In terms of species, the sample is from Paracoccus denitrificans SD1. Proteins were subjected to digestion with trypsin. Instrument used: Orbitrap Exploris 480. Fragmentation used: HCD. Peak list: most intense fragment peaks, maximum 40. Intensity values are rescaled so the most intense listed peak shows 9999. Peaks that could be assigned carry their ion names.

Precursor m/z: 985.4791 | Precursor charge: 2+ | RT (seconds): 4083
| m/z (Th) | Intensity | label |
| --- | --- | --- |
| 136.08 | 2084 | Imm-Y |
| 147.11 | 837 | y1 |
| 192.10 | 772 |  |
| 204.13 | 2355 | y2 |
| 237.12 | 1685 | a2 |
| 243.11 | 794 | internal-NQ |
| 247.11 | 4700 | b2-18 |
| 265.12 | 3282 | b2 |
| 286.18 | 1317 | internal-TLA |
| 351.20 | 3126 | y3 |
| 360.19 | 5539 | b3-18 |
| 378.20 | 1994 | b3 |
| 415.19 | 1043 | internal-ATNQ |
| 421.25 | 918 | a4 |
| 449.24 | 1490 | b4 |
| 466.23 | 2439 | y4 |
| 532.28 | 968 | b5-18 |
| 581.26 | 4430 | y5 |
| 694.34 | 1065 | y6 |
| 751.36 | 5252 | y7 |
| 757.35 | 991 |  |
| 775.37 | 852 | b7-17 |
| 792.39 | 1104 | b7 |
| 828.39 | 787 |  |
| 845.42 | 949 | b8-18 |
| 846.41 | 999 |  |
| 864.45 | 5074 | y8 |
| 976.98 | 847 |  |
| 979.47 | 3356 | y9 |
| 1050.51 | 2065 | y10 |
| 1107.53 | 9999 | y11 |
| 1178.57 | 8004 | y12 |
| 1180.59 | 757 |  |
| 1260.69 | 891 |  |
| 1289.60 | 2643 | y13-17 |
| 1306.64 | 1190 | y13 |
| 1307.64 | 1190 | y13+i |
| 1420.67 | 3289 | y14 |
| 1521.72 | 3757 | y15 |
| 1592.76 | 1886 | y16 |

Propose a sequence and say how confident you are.
YTLATNQAGADLGIDDFGK (0.99)

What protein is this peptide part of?
Substrate-binding region of ABC-type glycine betaine transport system (Pden_1899, A1B3A0), residues 118 to 136.

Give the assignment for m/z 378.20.
The signal at m/z 378.20 corresponds to b3, namely the first 3 residues (YTL), charge 1+.

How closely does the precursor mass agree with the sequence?
Expected m/z 985.4787; deviation +0.4 ppm.